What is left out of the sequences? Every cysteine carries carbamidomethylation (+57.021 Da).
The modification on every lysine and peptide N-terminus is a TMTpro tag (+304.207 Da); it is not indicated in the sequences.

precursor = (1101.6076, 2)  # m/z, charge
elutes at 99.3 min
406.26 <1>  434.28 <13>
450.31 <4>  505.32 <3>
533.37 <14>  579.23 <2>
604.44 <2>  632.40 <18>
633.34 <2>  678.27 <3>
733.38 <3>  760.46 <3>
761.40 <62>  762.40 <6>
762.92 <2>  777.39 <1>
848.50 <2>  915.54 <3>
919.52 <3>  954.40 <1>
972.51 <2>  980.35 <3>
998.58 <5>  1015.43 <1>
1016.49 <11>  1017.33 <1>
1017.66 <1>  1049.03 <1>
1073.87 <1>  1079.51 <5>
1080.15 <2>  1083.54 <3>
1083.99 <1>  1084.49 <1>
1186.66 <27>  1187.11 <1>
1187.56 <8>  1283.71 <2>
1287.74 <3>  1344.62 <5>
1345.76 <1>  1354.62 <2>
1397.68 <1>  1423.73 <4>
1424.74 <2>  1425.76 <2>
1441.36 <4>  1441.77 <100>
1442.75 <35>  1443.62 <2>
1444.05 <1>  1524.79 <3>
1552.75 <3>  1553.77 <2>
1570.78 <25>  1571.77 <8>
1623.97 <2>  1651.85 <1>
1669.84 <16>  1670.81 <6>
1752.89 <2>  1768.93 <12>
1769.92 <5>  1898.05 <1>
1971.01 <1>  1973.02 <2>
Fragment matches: y4 (450.31); y5 +E (579.23); y6 +V (678.27); y7 +V (777.39); y8 +A (848.50); y9 +A (919.52); y12 +PGL (1186.66); y13 +T (1287.74); y14 +G (1344.62); y15 +P (1441.77); y16 +E (1570.78); y17 +V (1669.84); y18 +V (1768.93); b1 +E (434.28); b2 +V (533.37); b3 +V (632.40); b4 +E (761.40); b6 +PG (915.54); b7 +T (1016.49); b10 +PGL (1283.71); b13 +AAV (1524.79); b14 +V (1623.97); b15 +E (1752.89); b17 +AF (1971.01); y7-NH3 (760.46); y15-H2O (1423.73); y16-H2O (1552.75); y17-H2O (1651.85); b7-H2O (998.58); a1 (406.26); a2 (505.32); a3 (604.44); a4 (733.38); b3 13C (633.34); b4 13C (762.40); b7 13C (1017.33); y14 13C (1345.76); y15 13C (1442.75); y16 13C (1571.77); y17 13C (1670.81); y18 13C (1769.92)
Rank 1: EVVEPGTPGLAAVVEAFGR
P(correct): 0.99
Alternatives: none in contention
Molecular formula: C93[13C]7H161N23[15N]2O30; Calculated monoisotopic mass: 2201.2017 Da; Explained intensity: 89%; Bond coverage: 14 of 18; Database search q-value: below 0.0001; Species: Streptomyces formicae; Order not fixed by the main ion series: P8-L10, A16-F17, G18-R19

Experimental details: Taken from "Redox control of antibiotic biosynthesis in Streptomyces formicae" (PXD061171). This sample is of Streptomyces formicae origin. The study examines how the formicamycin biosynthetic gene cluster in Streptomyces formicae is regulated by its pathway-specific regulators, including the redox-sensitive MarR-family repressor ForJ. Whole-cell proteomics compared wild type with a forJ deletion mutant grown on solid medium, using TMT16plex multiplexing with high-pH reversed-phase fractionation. Conditions of this sample: material: whole-cell biomass; medium: SFM agar; time: 5 days growth. The proteins were cleaved with trypsin. Data were collected with CID fragmentation on Orbitrap Eclipse. Fragment m/z values are accurate only to about 0.5.